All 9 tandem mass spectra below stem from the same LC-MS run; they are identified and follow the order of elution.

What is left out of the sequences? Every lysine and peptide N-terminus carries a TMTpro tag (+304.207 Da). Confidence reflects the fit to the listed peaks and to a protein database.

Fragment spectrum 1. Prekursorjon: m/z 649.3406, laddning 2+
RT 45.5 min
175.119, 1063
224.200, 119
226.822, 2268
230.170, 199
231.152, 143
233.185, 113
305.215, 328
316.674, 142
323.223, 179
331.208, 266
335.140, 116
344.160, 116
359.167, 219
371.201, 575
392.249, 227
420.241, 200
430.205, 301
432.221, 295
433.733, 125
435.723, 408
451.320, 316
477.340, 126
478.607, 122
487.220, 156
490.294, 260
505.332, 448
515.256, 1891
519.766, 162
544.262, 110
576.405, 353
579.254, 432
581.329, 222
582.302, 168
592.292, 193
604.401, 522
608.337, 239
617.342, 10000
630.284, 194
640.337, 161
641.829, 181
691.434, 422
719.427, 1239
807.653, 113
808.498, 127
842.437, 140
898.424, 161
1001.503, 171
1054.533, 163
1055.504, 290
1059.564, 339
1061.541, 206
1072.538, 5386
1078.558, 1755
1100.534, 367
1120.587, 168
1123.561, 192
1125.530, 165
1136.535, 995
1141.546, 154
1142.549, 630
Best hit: SLVDM(+15.99)AADR (highly likely)
Chemical formula: C47[13C]7H93N13[15N]2O19S | Calculated mass: 1296.6668 Da | Share of listed intensity explained: 50% | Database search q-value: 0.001 | From protein: Ribonucleoside-diphosphate reductase (nrdA, Q6MLM3) | Residues: 692-700 | Taxon: Bdellovibrio bacteriovorus | Residues whose order the peaks leave open: A6-D8
Ions assigned: y1 = 175.119, whole tag = 305.215, y3-NH3 = 344.160, b1 = 392.249, y4 = 432.221, a2 = 477.340, b2 = 505.332, y5-CH4SO = 515.256, a3 = 576.405, y5 = 579.254, b3 = 604.401, parent-CH4SO 2+ = 617.342, y6-CH4SO = 630.284, parent-H2O 2+ = 640.337, a4 = 691.434, b4 = 719.427, y8-CH4SO = 842.437, b8-CH4SO = 1059.564, b8 = 1123.561

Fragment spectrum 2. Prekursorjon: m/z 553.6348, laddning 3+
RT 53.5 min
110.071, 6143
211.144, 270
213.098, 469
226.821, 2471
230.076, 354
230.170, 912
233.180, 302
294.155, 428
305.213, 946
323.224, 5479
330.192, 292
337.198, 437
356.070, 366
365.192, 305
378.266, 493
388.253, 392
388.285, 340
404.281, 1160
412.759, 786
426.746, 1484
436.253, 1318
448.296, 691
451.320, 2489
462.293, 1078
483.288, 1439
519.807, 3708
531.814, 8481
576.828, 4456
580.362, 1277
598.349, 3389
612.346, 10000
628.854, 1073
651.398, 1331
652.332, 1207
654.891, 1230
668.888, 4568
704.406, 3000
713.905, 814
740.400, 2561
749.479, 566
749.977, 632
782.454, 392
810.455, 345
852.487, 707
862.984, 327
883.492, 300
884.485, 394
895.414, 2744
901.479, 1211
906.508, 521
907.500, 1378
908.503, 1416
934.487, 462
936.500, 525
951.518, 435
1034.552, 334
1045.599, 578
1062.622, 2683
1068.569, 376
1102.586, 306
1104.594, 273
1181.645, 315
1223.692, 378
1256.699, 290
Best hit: MSEQDLAEK (highly likely)
Chemical formula: C58[13C]14H121N13[15N]4O24S | Calculated mass: 1657.8842 Da | Share of listed intensity explained: 12% | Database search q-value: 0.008 | From protein: DNA 3'-5' helicase (Bd3139, Q6MIL6) | Residues: 795-803 | Taxon: Bdellovibrio bacteriovorus | Residues whose order the peaks leave open: S2-E3, Q4-D5
Ions assigned: whole tag = 305.213, b1 = 436.253, y1 = 451.320, y2 = 580.362, y3 = 651.398, b3 = 652.332, b5 = 895.414

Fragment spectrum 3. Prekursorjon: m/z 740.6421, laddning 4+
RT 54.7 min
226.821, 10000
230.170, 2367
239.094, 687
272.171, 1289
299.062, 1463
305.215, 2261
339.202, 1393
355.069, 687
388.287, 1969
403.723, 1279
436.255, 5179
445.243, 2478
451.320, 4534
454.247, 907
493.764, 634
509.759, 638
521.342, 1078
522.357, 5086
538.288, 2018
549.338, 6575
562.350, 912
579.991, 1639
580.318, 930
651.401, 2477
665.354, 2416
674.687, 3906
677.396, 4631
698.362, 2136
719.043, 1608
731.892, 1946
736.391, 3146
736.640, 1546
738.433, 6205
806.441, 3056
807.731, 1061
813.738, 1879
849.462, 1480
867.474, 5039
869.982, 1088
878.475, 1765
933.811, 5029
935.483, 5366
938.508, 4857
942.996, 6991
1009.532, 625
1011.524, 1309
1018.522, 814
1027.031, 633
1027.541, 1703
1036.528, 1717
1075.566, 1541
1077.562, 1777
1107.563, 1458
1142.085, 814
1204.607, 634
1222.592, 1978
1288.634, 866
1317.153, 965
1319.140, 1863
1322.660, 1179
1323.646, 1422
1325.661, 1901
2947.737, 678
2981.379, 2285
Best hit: MIQETEADTKEHAESEAK (almost certain)
Chemical formula: C107[13C]21H210N26[15N]6O44S | Calculated mass: 2958.5426 Da | Share of listed intensity explained: 60% | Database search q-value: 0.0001 | From protein: Ribonuclease Y 2 (rny2, Q6ML54) | Residues: 176-193 | Taxon: Bdellovibrio bacteriovorus | Residues whose order the peaks leave open: none
Ions assigned: whole tag = 305.215, b1 = 436.255, y1 = 451.320, a2 = 521.342, y2 = 522.357, y7 2+ = 538.288, b2 = 549.338, int KE = 562.350, y10 3+ = 579.991, y3 = 651.401, b12 3+ = 674.687, b3 = 677.396, b13 3+ = 698.362, parent-NH3 4+ = 736.391, parent-NH3 4+ isotope = 736.640, y4 = 738.433, b4 = 806.441, y5-H2O = 849.462, y5 = 867.474, b10 2+ = 878.475, y6 = 938.508, b11 2+ = 942.996, b12 2+ = 1011.524, b6-H2O = 1018.522, y13 2+ = 1027.031, b6 = 1036.528, y7 = 1075.566, y14 2+ = 1077.562, b7 = 1107.563, y15 2+ = 1142.085, y8 = 1204.607, b8 = 1222.592, b9 = 1323.646

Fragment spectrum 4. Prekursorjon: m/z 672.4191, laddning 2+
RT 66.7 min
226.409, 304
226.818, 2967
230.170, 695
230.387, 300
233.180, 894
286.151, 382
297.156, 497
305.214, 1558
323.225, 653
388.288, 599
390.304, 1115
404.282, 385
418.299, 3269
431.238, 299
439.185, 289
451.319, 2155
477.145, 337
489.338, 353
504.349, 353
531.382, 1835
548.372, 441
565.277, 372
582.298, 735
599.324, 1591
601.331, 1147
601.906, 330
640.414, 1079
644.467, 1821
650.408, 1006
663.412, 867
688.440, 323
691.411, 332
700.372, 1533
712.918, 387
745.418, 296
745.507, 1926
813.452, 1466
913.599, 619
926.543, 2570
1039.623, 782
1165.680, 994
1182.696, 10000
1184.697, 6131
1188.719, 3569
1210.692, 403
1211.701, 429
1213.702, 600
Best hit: LLLTPAQAGR (almost certain)
Chemical formula: C54[13C]7H107N15[15N]2O16 | Calculated mass: 1342.8257 Da | Share of listed intensity explained: 36% | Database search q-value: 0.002 | From protein: Lipoprotein (Bd0210, Q6MR85) | Residues: 178-187 | Taxon: Bdellovibrio bacteriovorus | Residues whose order the peaks leave open: P5-A6, Q7-R10
Ions assigned: y3-NH3 = 286.151, int PAQ = 297.156, whole tag = 305.214, a1 = 390.304, b1 = 418.299, y4 = 431.238, b2 = 531.382, y6-NH3 = 582.298, y6 = 599.324, b3 = 644.467, parent-H2O 2+ = 663.412, y7 = 700.372, b4 = 745.507, y8 = 813.452, b6 = 913.599, y9 = 926.543

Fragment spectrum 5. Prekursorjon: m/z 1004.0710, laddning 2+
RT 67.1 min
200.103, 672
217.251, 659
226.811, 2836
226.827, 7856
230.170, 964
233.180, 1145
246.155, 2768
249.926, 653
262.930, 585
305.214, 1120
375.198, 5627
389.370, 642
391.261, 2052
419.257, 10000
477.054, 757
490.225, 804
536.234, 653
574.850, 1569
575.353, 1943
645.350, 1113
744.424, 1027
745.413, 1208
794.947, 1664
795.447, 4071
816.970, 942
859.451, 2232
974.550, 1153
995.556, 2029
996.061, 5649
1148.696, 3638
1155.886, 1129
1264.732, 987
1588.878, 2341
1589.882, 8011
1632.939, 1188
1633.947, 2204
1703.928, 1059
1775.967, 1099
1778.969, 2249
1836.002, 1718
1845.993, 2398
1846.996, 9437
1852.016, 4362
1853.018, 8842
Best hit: NPEVDKLIDEAR (almost certain)
Chemical formula: C75[13C]14H149N19[15N]4O28 | Calculated mass: 2006.1293 Da | Share of listed intensity explained: 38% | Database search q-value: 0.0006 | From protein: ABC-type Dipeptide transport protein, periplasmic (dppA, Q6MQU9) | Residues: 466-477 | Taxon: Bdellovibrio bacteriovorus | Residues whose order the peaks leave open: P2-E3, K6-I8, A11-R12
Ions assigned: y2 = 246.155, whole tag = 305.214, y3 = 375.198, a1 = 391.261, b1 = 419.257, y4 = 490.225, y7 2+ = 574.850, y7 2+ isotope = 575.353, b3 = 645.350, b4 = 744.424, y11 2+ = 794.947, b9 2+ = 816.970, b5 = 859.451, parent-NH3 2+ = 995.556, y7 = 1148.696, y11 = 1588.878, b9 = 1632.939, b9 isotope = 1633.947

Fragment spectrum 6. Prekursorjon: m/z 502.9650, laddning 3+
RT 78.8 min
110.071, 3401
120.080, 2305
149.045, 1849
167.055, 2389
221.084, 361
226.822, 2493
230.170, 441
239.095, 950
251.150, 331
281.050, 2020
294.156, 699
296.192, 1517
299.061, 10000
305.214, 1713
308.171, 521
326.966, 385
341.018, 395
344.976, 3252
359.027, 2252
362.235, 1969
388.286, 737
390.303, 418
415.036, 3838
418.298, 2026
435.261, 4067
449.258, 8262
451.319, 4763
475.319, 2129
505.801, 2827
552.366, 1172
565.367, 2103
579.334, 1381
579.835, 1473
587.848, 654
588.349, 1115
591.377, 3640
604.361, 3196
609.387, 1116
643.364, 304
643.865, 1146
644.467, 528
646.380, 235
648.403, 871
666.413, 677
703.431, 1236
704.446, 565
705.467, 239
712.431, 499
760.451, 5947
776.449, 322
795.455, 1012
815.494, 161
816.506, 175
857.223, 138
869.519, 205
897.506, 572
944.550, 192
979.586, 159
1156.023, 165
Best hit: LFTEFNK (highly likely)
Chemical formula: C59[13C]14H113N11[15N]4O18 | Calculated mass: 1505.8739 Da | Share of listed intensity explained: 16% | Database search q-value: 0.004 | From protein: YdiY protein (ydiY, Q6MRC5) | Residues: 159-165 | Taxon: Bdellovibrio bacteriovorus | Residues whose order the peaks leave open: F5-N6
Ions assigned: imm(F) = 120.080, whole tag = 305.214, a1 = 390.303, b1 = 418.298, y1 = 451.319, b2 = 565.367, b3-H2O = 648.403, b3 = 666.413, y3 = 712.431, b4 = 795.455
Looks chimeric with: GIEVGHIFQLGTK (4+, m/z 502.55): b2 = 475.319, y2 = 552.366, b3 = 604.361, y3 = 609.387, b4 = 703.431, b5 = 760.451, b6 = 897.506

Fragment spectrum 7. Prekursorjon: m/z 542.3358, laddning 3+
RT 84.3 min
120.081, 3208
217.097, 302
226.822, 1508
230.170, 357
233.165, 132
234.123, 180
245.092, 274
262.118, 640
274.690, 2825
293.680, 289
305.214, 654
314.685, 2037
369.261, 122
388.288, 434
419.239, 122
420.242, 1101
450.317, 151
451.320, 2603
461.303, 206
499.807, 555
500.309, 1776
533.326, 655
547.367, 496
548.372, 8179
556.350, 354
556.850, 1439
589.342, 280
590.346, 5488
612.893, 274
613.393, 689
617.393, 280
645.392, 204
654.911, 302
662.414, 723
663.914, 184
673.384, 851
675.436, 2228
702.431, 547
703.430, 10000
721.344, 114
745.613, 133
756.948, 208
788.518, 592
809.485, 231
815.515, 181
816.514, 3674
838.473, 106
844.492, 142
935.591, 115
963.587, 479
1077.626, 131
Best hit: DLGLIFNPK (almost certain)
Chemical formula: C64[13C]14H127N13[15N]4O19 | Calculated mass: 1623.9845 Da | Share of listed intensity explained: 75% | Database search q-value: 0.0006 | From protein: HutD-family protein (Bd2277, Q6MKV0) | Residues: 115-123 | Taxon: Bdellovibrio bacteriovorus | Residues whose order the peaks leave open: none
Ions assigned: imm(F) = 120.081, int FN-CO = 234.123, int FN = 262.118, y2 2+ = 274.690, whole tag = 305.214, b1 = 420.242, y1 = 451.320, b2 = 533.326, y2 = 548.372, b3 = 590.346, y3-NH3 = 645.392, y3 = 662.414, a4 = 675.436, b4 = 703.430, a5 = 788.518, y4 = 809.485, b5 = 816.514, a6 = 935.591, b6 = 963.587, b7 = 1077.626

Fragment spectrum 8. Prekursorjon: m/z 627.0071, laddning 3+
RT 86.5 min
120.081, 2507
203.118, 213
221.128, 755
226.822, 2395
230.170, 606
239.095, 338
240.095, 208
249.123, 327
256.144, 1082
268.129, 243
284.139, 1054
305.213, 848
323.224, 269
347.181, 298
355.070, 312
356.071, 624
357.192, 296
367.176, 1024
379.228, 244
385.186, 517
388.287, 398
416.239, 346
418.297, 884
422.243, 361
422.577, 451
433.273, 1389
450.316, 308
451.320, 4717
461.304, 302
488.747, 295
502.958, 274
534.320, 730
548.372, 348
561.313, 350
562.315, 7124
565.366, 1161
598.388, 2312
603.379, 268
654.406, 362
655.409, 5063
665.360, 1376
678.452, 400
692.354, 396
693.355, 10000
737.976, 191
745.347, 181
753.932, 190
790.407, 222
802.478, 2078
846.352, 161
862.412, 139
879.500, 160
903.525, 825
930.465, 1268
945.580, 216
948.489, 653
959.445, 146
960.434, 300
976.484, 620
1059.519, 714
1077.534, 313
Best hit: QEMPWTFGFK (almost certain)
Chemical formula: C77[13C]14H133N15[15N]4O21S | Calculated mass: 1877.9995 Da | Share of listed intensity explained: 74% | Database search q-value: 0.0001 | From protein: Serine aminopeptidase S33 domain-containing protein (Bd0878, Q6MPH6) | Residues: 456-465 | Taxon: Bdellovibrio bacteriovorus | Residues whose order the peaks leave open: none
Ions assigned: imm(F) = 120.081, int TF-CO = 221.128, int TF = 249.123, int PW-CO = 256.144, int PW = 284.139, whole tag = 305.213, int PWT-H2O = 367.176, int PWT = 385.186, b1 = 433.273, y1 = 451.320, a2 = 534.320, b2 = 562.315, y2 = 598.388, y3 = 655.409, a3 = 665.360, b3 = 693.355, b4 = 790.407, y4 = 802.478, y5 = 903.525, a5 = 948.489, b5 = 976.484, b6-H2O = 1059.519, b6 = 1077.534

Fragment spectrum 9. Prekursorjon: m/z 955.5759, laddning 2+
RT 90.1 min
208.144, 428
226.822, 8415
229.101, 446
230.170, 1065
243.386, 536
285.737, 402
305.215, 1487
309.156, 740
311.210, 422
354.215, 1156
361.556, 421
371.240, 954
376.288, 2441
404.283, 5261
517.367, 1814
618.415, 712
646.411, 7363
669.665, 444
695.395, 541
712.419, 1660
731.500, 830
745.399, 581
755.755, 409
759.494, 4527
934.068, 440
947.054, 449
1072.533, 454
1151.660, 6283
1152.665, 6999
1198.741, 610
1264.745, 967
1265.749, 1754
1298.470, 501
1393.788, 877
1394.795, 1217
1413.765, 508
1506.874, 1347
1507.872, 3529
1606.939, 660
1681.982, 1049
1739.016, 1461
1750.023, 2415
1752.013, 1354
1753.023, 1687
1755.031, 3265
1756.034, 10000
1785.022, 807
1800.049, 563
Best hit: VLEIPQTLPMLPVR (highly likely)
Chemical formula: C82[13C]7H153N19[15N]2O22S | Calculated mass: 1909.1395 Da | Share of listed intensity explained: 51% | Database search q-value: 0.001 | From protein: Lon protease 2 (lon2, Q6MGP8) | Residues: 7-20 | Taxon: Bdellovibrio bacteriovorus | Residues whose order the peaks leave open: P5-L8, P9-L11, P12-R14
Ions assigned: int PM = 229.101, whole tag = 305.215, y3-NH3 = 354.215, y3 = 371.240, a1 = 376.288, b1 = 404.283, b2 = 517.367, a3 = 618.415, b3 = 646.411, y6-NH3 = 695.395, y6 = 712.419, a4 = 731.500, b4 = 759.494, y10 = 1151.660, y10 isotope = 1152.665, b8 = 1198.741, y11 = 1264.745, y12 = 1393.788, y12 isotope = 1394.795, y13 = 1506.874

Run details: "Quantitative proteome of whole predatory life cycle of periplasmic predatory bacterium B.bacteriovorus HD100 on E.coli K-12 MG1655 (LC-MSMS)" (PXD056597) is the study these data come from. The biological source of the sample is Bdellovibrio bacteriovorus HD100. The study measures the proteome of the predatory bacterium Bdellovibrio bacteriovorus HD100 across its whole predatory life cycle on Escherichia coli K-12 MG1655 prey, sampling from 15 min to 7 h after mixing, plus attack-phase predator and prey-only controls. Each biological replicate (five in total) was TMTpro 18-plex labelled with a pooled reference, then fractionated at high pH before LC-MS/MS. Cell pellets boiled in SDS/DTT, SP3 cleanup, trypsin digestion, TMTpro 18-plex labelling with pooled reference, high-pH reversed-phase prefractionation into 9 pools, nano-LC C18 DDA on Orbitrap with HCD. Experimental condition: strain: HD100 and K-12 MG1655; material: cell pellet; genotype: wild type; medium: Ca/HEPES buffer. The digestion used trypsin. Analysis was carried out on Orbitrap Fusion Lumos.